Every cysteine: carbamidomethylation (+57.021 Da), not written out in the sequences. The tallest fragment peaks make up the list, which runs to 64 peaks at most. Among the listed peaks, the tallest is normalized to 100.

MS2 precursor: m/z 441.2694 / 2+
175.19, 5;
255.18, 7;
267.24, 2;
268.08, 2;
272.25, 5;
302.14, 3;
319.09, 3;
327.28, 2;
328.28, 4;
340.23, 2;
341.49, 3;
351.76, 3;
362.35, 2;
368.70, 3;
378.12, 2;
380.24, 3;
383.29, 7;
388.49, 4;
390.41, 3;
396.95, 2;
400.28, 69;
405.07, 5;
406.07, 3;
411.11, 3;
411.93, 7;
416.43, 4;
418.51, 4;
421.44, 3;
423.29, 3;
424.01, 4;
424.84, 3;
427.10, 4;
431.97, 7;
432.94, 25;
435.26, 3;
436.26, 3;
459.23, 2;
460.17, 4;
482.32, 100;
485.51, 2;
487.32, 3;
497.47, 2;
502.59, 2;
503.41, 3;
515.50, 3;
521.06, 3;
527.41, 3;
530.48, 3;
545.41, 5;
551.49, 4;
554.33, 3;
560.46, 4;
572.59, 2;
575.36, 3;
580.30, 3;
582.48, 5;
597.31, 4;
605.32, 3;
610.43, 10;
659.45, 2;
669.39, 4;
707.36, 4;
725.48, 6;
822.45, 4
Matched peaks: 175.19 is y1 +R, 272.25 is y2 +P, 482.32 is y4 +PI, 597.31 is y5 +D, 725.48 is y6 +K, 400.28 is b3 +RKD, 610.43 is b5 +PI, 255.18 is y2-NH3, 267.24 is b2-H2O, 383.29 is b3-NH3
Leading candidate: RKDPIPR, 99%
Modifications: none; Formula: C38H68N14O10; Calculated monoisotopic mass: 880.5243 Da; Share of listed intensity explained: 52%; Bonds covered: 5 of 6; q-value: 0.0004; Measured neutral mass: 880.524 Da

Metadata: Sample conditions: run type: fraction series; organism: Candidatus Nanohaloarchaeum antarcticus with Halorubrum lacusprofundi (enrichment co-culture); material: cells (whole cell protein extract); extract: SDS-PAGE gel slice, in-gel trypsin digest; fraction: gel slice below 52 kDa. For digestion, trypsin was used. Spectrometer: Orbitrap Fusion Lumos. MS2 resolution: low (0.5 m/z tolerance).